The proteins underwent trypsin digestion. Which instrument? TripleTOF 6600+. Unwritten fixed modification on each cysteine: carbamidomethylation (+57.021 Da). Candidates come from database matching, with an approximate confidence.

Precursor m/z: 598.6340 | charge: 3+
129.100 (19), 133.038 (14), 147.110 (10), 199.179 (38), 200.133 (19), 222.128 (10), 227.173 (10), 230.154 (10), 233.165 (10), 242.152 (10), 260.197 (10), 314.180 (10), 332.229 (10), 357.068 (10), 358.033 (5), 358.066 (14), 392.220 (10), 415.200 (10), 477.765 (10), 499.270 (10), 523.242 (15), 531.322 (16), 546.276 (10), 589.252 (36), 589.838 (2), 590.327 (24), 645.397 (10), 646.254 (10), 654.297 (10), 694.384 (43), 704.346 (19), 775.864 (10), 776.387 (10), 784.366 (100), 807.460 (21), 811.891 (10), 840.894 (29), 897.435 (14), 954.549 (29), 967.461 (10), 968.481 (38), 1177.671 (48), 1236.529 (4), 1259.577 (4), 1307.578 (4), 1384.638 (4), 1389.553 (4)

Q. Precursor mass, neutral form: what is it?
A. 1792.880 Da, found by subtracting 1.00728 from the m/z and multiplying the difference by 3.

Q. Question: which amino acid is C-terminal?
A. Lysine, i.e. K.

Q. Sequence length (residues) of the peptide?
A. It contains 15 residues.

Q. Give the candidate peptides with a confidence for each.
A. IICCTSREESALNLK
Confidence: very high

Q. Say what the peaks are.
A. 147.110 y1 | 199.179 a2 | 227.173 b2 | 260.197 y2 | 523.242 y13³⁺ | 645.397 y6 | 654.297 b11²⁺ | 704.346 y12²⁺ | 775.864 y13-NH3²⁺ | 784.366 y13²⁺ | 840.894 y14²⁺ | 1236.529 b10 | 1307.578 b11